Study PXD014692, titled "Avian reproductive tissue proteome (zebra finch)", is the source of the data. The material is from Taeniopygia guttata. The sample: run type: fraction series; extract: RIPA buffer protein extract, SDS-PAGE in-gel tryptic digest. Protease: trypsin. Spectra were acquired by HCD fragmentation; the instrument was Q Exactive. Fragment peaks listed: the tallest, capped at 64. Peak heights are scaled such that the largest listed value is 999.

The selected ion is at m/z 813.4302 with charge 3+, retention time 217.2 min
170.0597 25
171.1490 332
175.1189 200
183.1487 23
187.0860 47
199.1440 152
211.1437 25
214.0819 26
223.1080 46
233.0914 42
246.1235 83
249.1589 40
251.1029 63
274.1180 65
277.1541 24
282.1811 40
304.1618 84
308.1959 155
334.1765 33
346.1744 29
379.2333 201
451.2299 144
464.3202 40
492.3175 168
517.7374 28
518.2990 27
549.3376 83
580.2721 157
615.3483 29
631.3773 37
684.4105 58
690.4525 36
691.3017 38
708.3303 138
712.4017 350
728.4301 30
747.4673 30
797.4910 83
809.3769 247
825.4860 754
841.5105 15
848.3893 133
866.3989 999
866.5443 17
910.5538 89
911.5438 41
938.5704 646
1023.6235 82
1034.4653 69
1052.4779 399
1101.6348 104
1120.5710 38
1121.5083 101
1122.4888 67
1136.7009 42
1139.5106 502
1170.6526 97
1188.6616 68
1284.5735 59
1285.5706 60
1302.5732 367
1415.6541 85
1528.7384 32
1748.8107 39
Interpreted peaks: 175.12: y1, 304.16: y2, 451.23: y3, 580.27: y4, 708.33: y5, 809.38: y6, 866.40: y7, 1052.48: y8, 1139.51: y9, 1302.57: y10, 1415.65: y11, 1528.74: y12, 1748.81: y14, 1120.57: y19²⁺, 199.14: b2, 690.45: b7, 1023.62: b10, 1136.70: b11, 691.30: y5-NH3, 848.39: y7-H2O, 1034.47: y8-H2O, 517.74: y8-H2O²⁺, 1121.51: y9-H2O, 1122.49: y9-NH3, 1284.57: y10-H2O, 171.15: a2, 183.15: internal PL-CO, 211.14: internal PL, 223.11: internal YS-CO, 233.09: internal YS-H2O, 246.12: internal SW-CO, 249.16: internal YL-CO, 251.10: internal YS, 274.12: internal SW, 277.15: internal YL, 282.18: internal PLA, 308.20: internal PPL, 334.18: internal LGY, 379.23: internal PPLA, 492.32: internal PPLAL, 549.34: internal PPLALG, 615.35: internal PLALGY, 1285.57: y10-H2O iso1
Call: VVPPLALGYLIYSWGTQEFER (99%)
PTMs: none
Elemental formula: C117H172N26O31
Calculated mass: 2437.2682 Da
Precursor mass error: +0.2 ppm
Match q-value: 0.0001
Residues the ladder does not order: P3-L7, G8-Y9